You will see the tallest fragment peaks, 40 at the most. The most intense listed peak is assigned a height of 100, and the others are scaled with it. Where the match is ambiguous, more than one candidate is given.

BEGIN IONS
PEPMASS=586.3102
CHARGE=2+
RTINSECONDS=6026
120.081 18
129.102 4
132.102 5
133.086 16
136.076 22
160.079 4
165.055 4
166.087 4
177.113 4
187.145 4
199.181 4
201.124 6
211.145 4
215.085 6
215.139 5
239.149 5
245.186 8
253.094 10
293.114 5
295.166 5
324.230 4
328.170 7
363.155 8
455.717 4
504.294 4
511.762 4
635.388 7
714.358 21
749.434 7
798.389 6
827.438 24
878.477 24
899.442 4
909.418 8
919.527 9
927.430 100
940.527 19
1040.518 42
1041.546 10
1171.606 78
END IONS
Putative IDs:
  DHERLFELI (0.99)
Elemental formula: C53H82N14O16; Monoisotopic mass: 1170.6033 Da; Precursor mass error: +2.2 ppm; Explained intensity: 55%; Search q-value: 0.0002; Taxon: Homo sapiens; Order taken from the database: D1-H2, E3-F6
Peak labels: immonium F (120.081), y(1) (132.102), y(2) (245.186), b(2) (253.094), b(8)-H2O^2 (511.762), b(6) (798.389), a(7) (899.442), b(7)-H2O (909.418), y(7) (919.527), b(7) (927.430), b(8) (1040.518), precursor (1171.606)

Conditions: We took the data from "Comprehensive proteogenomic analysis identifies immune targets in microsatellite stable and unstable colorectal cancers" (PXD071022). This sample is of Homo sapiens origin. Conditions of this sample: material: primary tumor tissue (colon); clinical group: colorectal adenocarcinoma; extract: HLA class I peptides (W6/32 immunoprecipitation). Digestion protocol: none (no protease). These spectra were measured on Orbitrap Ascend.